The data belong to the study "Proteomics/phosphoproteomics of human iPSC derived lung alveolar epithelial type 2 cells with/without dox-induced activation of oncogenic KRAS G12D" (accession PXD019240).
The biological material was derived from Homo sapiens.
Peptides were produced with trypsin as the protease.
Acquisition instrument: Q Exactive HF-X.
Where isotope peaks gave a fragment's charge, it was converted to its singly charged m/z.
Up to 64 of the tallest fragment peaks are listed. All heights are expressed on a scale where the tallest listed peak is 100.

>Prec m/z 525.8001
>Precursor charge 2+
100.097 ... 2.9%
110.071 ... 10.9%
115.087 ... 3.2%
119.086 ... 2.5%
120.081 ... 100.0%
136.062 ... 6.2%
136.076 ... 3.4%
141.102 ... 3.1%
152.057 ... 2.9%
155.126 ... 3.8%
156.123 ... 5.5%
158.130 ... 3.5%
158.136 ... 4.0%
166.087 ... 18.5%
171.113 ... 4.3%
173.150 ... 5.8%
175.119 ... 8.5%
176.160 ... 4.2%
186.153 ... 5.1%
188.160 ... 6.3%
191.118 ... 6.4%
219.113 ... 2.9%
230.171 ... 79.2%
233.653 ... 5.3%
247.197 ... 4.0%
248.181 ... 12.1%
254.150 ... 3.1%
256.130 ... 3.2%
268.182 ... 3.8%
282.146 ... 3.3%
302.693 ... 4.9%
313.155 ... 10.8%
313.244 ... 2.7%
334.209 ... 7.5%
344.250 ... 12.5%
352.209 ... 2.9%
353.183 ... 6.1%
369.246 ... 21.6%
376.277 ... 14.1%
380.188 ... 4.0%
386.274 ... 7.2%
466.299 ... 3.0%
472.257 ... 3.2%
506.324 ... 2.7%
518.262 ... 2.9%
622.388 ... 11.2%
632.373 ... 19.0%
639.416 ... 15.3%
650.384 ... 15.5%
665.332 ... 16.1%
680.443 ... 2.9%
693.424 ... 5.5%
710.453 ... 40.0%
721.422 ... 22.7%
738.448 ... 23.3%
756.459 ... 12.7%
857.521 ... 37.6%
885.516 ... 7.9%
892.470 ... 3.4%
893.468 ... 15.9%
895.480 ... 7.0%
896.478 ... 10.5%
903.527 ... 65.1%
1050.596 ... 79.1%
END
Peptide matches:
* (tmt)-RPPSAFF (fairly high)
Modifications: a TMT 6/10/11-plex tag on the N-terminus
Molecular formula: C48[13C]4H76N11[15N]O11
Error: -0.4 ppm
Intensity explained: 57%
Measured neutral mass: 1049.586 Da
Specificity: one end was not made by the enzyme
Residues whose order the peaks leave open: P2-S4
Fragment matches: imm(F) = 120.081, tag ion = 230.171, p = 1050.596, a5 = 710.453, a6 = 857.521, b5 = 738.448, b5-NH3 = 721.422, y1 = 166.087, y6 = 665.332, b4-NH3 = 650.384, y2 = 313.155, b6 = 885.516, b4++ = 334.209, b1 = 386.274, int. PPSA = 353.183, int. PPS = 282.146, int. PSA = 256.130, b2-NH3 = 466.299